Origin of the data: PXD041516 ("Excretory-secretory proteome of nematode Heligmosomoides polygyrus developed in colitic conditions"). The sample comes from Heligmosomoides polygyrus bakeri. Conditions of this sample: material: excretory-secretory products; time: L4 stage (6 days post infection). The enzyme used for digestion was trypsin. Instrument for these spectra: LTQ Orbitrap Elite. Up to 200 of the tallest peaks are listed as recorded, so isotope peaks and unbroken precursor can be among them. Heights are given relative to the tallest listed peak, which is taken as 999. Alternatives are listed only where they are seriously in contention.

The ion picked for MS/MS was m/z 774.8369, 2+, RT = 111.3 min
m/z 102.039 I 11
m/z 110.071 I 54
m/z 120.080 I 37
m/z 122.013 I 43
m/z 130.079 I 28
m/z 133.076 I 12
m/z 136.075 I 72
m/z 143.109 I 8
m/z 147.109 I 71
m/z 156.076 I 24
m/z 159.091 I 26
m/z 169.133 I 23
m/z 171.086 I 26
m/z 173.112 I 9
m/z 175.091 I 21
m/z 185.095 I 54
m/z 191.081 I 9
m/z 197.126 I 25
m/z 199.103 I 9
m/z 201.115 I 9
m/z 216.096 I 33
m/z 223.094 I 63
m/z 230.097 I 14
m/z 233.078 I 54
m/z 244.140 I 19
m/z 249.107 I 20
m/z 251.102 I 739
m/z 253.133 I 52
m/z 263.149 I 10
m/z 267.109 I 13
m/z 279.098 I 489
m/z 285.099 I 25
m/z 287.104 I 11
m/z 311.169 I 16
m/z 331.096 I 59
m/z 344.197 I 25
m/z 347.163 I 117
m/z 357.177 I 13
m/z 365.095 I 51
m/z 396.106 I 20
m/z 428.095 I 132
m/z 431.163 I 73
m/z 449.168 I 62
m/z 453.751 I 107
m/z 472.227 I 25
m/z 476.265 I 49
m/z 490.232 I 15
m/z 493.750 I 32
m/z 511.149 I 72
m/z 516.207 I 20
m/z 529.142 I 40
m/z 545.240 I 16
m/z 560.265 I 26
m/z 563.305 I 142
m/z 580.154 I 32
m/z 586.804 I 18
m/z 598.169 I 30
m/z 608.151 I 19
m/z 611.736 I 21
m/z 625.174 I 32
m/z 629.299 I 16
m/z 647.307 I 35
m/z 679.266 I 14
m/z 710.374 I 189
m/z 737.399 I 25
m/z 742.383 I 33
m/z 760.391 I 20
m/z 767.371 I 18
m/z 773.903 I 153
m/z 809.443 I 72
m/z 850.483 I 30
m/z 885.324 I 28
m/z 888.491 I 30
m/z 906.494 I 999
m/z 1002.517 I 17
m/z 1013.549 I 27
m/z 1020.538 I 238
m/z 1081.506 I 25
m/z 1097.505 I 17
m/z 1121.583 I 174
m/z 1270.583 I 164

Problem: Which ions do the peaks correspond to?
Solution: 563.305 y5, 710.374 y6, 809.443 y7, 906.494 y8, 453.751 y8 2+, 1020.538 y9, 1121.583 y10, 1270.583 y11, 279.098 b2, 428.095 b3, 529.142 b4, 888.491 y8-H2O, 625.174 b5-H2O, 251.102 a2, 216.096 int(TN), 311.169 int(NPV), 344.197 int(PVF), 365.095 int(C[Methylthio]TN), 647.307 int(PVFSES), 120.080 immonium F, 136.075 immonium Y

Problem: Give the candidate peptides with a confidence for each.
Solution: DYC[Methylthio]TNPVFSESLK
Reliability: 99%

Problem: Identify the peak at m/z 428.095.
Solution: mz=428.095; ion=b3; description=the first 3 residues (DYC), charge 1+

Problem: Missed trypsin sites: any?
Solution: Count: 0.

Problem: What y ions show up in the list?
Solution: y5, y6, y7, y8, y9, y10 and y11.

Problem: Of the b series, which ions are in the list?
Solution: b2, b3 and b4.